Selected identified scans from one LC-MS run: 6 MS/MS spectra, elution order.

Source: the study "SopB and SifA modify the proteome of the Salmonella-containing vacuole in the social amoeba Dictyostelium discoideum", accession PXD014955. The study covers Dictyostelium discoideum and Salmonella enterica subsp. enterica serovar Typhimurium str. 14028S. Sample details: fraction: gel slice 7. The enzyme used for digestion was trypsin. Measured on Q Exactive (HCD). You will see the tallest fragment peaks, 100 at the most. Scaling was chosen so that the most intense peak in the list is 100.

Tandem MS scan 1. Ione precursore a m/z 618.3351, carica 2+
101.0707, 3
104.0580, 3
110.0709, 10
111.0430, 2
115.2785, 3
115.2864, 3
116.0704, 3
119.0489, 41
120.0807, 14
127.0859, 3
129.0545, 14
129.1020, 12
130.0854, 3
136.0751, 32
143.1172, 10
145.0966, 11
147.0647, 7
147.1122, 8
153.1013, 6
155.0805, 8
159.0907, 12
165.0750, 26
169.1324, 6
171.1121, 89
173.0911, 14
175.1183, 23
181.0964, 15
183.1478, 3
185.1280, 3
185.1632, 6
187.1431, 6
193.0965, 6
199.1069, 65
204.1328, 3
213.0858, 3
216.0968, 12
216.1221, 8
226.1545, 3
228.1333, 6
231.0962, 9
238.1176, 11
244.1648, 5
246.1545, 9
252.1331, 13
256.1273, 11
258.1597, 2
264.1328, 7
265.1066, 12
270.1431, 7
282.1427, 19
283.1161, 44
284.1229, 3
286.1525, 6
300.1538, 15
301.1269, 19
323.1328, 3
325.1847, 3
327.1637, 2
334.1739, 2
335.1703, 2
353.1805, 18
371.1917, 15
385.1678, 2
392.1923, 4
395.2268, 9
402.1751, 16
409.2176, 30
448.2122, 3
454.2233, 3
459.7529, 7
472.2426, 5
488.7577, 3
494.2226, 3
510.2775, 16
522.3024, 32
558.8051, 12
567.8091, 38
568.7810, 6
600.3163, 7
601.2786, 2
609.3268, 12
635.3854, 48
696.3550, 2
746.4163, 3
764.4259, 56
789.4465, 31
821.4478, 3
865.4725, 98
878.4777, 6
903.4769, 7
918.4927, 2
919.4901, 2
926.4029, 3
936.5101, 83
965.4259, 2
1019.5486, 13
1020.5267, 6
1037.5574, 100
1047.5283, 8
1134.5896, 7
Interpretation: TPTATELLYAR (0.99)
Fragment annotation: {"136.0751": "Y immonium", "145.0966": "internal TA-CO", "155.0805": "internal TA-H2O", "171.1121": "a2+", "173.0911": "internal TA", "175.1183": "y1+", "181.0964": "b2-H2O+", "199.1069": "b2+", "213.0858": "internal TE-H2O", "231.0962": "internal TE", "246.1545": "y2+", "252.1331": "internal PTA-H2O", "270.1431": "internal PTA", "282.1427": "b3-H2O+", "300.1538": "b3+", "353.1805": "b4-H2O+", "371.1917": "b4+", "392.1923": "y3-NH3+", "409.2176": "y3+", "454.2233": "b5-H2O+", "459.7529": "y8-H2O++", "472.2426": "b5+", "510.2775": "y9-H2O++", "522.3024": "y4+", "558.8051": "y10-H2O++", "567.8091": "y10++", "601.2786": "b6+", "609.3268": "precursor-H2O++", "635.3854": "y5+", "696.3550": "b7-H2O+", "746.4163": "y6-H2O+", "764.4259": "y6+", "865.4725": "y7+", "918.4927": "y8-H2O+", "919.4901": "y8-NH3+", "936.5101": "y8+", "1019.5486": "y9-H2O+", "1020.5267": "y9-NH3+", "1037.5574": "y9+"}

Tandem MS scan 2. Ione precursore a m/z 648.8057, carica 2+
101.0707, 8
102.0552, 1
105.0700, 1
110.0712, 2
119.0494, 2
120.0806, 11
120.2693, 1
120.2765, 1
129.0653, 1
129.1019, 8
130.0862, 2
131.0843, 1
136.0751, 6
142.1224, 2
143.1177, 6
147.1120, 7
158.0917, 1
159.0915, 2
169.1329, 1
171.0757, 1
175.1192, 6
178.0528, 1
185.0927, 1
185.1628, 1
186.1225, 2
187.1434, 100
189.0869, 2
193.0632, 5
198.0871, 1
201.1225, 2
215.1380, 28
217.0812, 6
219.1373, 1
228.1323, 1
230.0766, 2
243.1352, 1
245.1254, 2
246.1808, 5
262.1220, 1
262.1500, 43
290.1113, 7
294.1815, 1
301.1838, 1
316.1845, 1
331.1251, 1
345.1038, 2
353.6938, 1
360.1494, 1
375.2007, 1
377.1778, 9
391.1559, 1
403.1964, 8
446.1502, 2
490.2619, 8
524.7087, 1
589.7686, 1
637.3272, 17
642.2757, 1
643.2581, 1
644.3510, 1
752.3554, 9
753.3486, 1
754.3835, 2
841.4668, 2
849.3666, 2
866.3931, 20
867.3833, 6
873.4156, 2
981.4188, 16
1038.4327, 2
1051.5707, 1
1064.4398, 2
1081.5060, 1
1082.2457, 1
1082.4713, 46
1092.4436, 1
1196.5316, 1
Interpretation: TLTDNDFLDSR (0.99)
Fragment annotation: {"120.0806": "F immonium", "158.0917": "y1-NH3+", "175.1192": "y1+", "187.1434": "a2+", "189.0869": "internal TD-CO", "215.1380": "b2+", "217.0812": "internal TD", "230.0766": "internal DN", "245.1254": "y2-NH3+", "262.1500": "y2+", "316.1845": "b3+", "331.1251": "internal TDN", "345.1038": "internal DND", "360.1494": "y3-NH3+", "377.1778": "y3+", "446.1502": "internal TDND", "490.2619": "y4+", "589.7686": "y10-NH3++", "637.3272": "y5+", "642.2757": "b6-H2O+", "643.2581": "b6-NH3+", "752.3554": "y6+", "849.3666": "y7-NH3+", "866.3931": "y7+", "981.4188": "y8+", "1082.4713": "y9+"}

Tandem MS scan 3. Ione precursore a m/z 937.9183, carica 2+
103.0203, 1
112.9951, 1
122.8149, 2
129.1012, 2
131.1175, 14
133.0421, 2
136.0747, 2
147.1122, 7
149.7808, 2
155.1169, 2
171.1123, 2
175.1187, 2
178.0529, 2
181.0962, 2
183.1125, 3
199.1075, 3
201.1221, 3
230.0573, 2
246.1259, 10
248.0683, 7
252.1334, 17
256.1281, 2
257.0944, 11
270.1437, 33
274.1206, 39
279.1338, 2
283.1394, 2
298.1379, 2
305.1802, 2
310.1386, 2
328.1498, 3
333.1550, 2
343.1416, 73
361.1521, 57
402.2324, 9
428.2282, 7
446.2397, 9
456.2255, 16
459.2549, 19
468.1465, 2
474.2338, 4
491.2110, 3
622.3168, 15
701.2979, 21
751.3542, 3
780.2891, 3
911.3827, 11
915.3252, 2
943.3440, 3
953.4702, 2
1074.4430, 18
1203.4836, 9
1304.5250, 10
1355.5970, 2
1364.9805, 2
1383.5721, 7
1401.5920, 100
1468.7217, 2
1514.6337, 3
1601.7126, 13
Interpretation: IC(cam)SLPTEYC(cam)EYGPSAK (0.99)
Fragment annotation: {"129.1012": "y1-H2O+", "133.0421": "C(cam) immonium", "136.0747": "Y immonium", "147.1122": "y1+", "171.1123": "internal PT-CO", "181.0962": "internal PT-H2O", "199.1075": "internal PT", "201.1221": "y2-NH3+", "230.0573": "internal C(cam)S-H2O", "246.1259": "a2+", "248.0683": "internal C(cam)S", "256.1281": "internal PSA", "274.1206": "b2+", "305.1802": "y3+", "310.1386": "internal PTE-H2O", "328.1498": "internal PTE", "333.1550": "a3+", "343.1416": "b3-H2O+", "361.1521": "b3+", "402.2324": "y4+", "446.2397": "a4+", "456.2255": "b4-H2O+", "459.2549": "y5+", "474.2338": "b4+", "491.2110": "internal PTEY", "622.3168": "y6+", "701.2979": "y12++", "751.3542": "y7+", "911.3827": "y8+", "1074.4430": "y9+", "1203.4836": "y10+", "1304.5250": "y11+", "1383.5721": "y12-H2O+", "1401.5920": "y12+", "1601.7126": "y14+"}

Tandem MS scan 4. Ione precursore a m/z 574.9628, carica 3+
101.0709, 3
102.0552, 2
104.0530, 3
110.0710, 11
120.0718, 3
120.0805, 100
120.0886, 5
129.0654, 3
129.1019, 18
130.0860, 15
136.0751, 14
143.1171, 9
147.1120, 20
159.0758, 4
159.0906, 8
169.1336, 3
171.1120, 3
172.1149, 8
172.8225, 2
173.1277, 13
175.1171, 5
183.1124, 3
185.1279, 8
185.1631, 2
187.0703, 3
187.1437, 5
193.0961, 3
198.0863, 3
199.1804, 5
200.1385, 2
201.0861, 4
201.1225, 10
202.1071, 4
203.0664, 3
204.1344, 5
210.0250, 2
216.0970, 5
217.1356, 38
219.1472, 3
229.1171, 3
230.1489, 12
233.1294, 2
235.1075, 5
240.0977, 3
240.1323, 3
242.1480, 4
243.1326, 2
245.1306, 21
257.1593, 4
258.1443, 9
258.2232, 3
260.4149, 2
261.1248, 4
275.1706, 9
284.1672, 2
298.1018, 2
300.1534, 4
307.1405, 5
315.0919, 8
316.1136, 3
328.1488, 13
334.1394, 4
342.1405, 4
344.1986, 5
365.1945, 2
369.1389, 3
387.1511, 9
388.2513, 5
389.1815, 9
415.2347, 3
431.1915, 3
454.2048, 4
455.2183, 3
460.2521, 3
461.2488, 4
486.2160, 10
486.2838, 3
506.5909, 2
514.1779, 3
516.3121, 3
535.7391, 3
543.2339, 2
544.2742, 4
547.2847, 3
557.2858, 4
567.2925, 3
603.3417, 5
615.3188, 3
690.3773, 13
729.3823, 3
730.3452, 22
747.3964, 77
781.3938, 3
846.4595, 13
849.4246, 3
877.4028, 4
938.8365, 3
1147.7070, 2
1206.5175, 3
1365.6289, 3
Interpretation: MIVAEADFVGSSQLQK (0.99)
Fragment annotation: {"101.0709": "Q immonium", "102.0552": "E immonium", "104.0530": "M immonium", "120.0805": "F immonium", "129.1019": "y1-H2O+", "130.0860": "y1-NH3+", "143.1171": "internal VA-CO", "147.1120": "y1+", "159.0758": "internal AD-CO", "171.1120": "internal VA", "187.0703": "internal AD", "198.0863": "internal SQ-H2O", "201.0861": "internal AE", "216.0970": "internal SQ", "217.1356": "a2+", "242.1480": "internal QL", "245.1306": "b2+", "257.1593": "y2-H2O+", "258.1443": "y2-NH3+", "275.1706": "y2+", "298.1018": "internal EAD-H2O", "300.1534": "internal VAE", "316.1136": "internal EAD", "334.1394": "internal ADF", "344.1986": "b3+", "365.1945": "y7-H2O++", "387.1511": "internal AEAD", "388.2513": "y3+", "415.2347": "b4+", "516.3121": "y4+", "544.2742": "b5+", "603.3417": "y5+", "615.3188": "b6+", "690.3773": "y6+", "729.3823": "y7-H2O+", "730.3452": "b7+", "747.3964": "y7+", "846.4595": "y8+", "877.4028": "b8+"}

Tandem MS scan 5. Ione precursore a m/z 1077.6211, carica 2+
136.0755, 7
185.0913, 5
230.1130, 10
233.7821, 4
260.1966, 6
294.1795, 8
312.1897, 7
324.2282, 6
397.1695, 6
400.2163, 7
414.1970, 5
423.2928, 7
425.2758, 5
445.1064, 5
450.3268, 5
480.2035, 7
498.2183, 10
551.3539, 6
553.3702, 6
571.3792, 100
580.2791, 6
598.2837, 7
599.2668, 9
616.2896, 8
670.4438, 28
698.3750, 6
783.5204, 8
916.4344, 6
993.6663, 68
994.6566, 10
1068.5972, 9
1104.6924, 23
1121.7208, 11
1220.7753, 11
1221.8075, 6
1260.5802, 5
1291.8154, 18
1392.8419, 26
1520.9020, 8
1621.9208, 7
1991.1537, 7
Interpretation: QTTTTTQTAVQPILVPTIIK (0.90)
Fragment annotation: {"230.1130": "b2+", "260.1966": "y2+", "294.1795": "internal PTI-H2O", "312.1897": "internal PTI", "324.2282": "internal PIL", "400.2163": "internal QTAV", "414.1970": "b4-H2O+", "423.2928": "internal PILV", "425.2758": "internal PTII", "553.3702": "y5-H2O+", "571.3792": "y5+", "616.2896": "b6-H2O+", "670.4438": "y6+", "783.5204": "y7+", "916.4344": "b9-H2O+", "993.6663": "y9+", "1068.5972": "precursor-H2O++", "1104.6924": "y10-NH3+", "1121.7208": "y10+", "1220.7753": "y11+", "1291.8154": "y12+", "1520.9020": "y14+"}

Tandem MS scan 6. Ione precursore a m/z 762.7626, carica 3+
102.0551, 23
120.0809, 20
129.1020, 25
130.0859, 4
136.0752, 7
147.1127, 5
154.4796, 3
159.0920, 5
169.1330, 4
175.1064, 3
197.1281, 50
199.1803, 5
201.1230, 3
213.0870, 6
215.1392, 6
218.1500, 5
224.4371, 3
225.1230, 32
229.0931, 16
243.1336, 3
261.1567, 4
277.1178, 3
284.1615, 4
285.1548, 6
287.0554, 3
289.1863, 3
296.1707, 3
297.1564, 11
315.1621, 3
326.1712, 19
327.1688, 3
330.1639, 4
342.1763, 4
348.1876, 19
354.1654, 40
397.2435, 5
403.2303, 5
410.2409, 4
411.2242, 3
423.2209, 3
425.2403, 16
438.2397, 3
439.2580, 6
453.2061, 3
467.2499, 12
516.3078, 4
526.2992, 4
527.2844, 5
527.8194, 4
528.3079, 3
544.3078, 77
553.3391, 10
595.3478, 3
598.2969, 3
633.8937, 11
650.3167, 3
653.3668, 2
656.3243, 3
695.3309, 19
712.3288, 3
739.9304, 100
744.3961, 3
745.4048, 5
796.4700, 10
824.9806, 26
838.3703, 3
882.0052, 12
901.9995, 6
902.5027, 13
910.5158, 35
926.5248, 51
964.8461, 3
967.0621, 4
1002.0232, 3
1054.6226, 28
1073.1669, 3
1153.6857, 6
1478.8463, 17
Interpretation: (pyro)-QIELGNGLPDLVKPAEIINAAK (0.99)
Fragment annotation: {"102.0551": "E immonium", "129.1020": "y1-H2O+", "130.0859": "y1-NH3+", "147.1127": "y1+", "197.1281": "a2+", "201.1230": "y2-NH3+", "213.0870": "internal PD", "215.1392": "internal IE-CO", "218.1500": "y2+", "225.1230": "b2+", "229.0931": "internal GNG", "243.1336": "internal IE", "285.1548": "internal LGN", "289.1863": "y3+", "326.1712": "a3+", "342.1763": "internal LGNG", "354.1654": "b3+", "403.2303": "y4+", "411.2242": "internal PAEI", "425.2403": "internal PDLV", "467.2499": "b4+", "516.3078": "y5+", "527.8194": "y10++", "633.8937": "y12++", "695.3309": "b7+", "739.9304": "y14++", "796.4700": "y15++", "824.9806": "y16++", "882.0052": "y17++", "901.9995": "y18-NH3++", "902.5027": "y18-NH3++ isotope", "910.5158": "y18++", "926.5248": "y9+", "967.0621": "y19++", "1054.6226": "y10+", "1153.6857": "y11+", "1478.8463": "y14+"}